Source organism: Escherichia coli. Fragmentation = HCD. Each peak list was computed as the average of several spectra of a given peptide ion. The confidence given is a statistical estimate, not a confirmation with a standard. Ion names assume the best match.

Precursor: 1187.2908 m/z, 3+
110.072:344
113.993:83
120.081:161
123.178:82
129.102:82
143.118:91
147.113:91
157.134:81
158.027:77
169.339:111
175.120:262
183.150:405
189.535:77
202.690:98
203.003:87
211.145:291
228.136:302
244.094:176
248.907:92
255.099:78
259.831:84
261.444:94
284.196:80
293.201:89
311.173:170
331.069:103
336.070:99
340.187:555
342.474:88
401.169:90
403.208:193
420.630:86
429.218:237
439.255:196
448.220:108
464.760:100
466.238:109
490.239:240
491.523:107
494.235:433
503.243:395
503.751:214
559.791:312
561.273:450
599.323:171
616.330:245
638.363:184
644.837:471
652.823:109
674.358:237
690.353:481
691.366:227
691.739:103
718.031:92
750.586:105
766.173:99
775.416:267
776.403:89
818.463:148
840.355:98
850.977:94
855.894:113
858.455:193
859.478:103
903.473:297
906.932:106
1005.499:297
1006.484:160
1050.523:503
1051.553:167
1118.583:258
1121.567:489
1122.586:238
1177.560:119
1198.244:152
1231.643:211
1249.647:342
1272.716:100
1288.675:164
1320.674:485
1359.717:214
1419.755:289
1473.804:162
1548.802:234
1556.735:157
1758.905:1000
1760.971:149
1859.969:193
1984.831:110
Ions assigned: 175.120 (y1), 403.208 (y4), 490.239 (y5), 561.273 (y6), 674.358 (y7), 775.416 (y8), 903.473 (y9), 1050.523 (y10), 1121.567 (y11), 1249.647 (y12), 1320.674 (y13), 1419.755 (y14), 1548.802 (y15), 1758.905 (y17), 1859.969 (y18), 244.094 (b2), 494.235 (b4), 690.353 (b6), 858.455 (b8), 1005.499 (b9), 503.243 (b9^2), 1118.583 (b10), 559.791 (b10^2), 1231.643 (b11), 616.330 (b11^2), 1288.675 (b12), 644.837 (b12^2), 1359.717 (b13), 850.977 (b16^2), 466.238 (a4), 183.150 (int. PI-CO), 211.145 (int. PI), 284.196 (int. LLG), 340.187 (int. PIE), 429.218 (int. PAM(ox)L), 439.255 (int. PIEV), 448.220 (int. AFQT), 599.323 (int. PAM(ox)LLG), 638.363 (int. PIEVAQ), 110.072 (imm. H), 120.081 (imm. F), 503.751 (b9^2 M+1), 691.366 (b6 M+1), 1122.586 (y11 M+1)
Interpretation: DQLHPVPAM(ox)LLGALN(deam)LTPIEVAQAFQTIASGGNR 99%
Explained intensity: 72%
Protein's organism: Escherichia coli